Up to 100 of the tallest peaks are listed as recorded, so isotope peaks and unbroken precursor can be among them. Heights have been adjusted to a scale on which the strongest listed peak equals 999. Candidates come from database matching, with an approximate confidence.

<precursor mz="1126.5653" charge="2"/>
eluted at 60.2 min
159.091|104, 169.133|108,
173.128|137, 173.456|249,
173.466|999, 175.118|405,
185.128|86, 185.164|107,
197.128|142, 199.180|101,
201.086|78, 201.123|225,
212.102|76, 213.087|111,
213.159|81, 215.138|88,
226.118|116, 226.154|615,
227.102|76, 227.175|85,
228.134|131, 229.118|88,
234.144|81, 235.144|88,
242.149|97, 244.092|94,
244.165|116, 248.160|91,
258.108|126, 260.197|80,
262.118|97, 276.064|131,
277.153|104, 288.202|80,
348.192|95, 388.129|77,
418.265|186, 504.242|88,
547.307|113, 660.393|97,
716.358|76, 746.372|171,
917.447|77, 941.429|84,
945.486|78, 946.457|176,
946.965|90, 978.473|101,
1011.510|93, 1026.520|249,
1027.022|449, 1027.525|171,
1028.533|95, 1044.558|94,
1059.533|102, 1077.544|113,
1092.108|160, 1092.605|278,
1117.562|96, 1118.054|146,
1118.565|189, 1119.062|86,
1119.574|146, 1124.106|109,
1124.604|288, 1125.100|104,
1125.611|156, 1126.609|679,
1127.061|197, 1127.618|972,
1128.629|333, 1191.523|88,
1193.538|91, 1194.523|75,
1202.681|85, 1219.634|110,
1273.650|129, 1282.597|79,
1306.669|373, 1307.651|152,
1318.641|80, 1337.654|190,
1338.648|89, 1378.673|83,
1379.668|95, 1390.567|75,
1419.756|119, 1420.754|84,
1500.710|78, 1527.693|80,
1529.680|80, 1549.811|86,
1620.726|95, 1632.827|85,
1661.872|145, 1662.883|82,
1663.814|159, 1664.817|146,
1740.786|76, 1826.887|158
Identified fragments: y2 (260.197); y4 (418.265); y5 (547.307); y6 (660.393); y11 (1219.634); y12 (1306.669); y13 (1419.756); y15 (1663.814); y16 (1826.887); y18^2+ (1026.520); b2 (201.086); b8 (946.457); parent-H2O^2+ (1117.562); parent-NH3^2+ (1118.054); y18^2+ M+1 (1027.022); y18^2+ M+2 (1027.525); parent-NH3^2+ M+1 (1118.565); parent-NH3^2+ M+2 (1119.062); parent-NH3^2+ M+3 (1119.574); y13 M+1 (1420.754); y15 M+1 (1664.817)
Ranking:
  EAPKYDELSTSEEILETGIK (secure, 99%)
Mods: none
Elemental formula: C98H158N22O38
Mass error: +2.4 ppm
Intensity explained: 22%
Observed mass: 2251.116 Da

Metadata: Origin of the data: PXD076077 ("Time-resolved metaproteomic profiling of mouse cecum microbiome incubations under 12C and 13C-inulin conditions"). Enzymatic digestion was performed using trypsin. Recorded with HCD fragmentation (instrument: Orbitrap Fusion).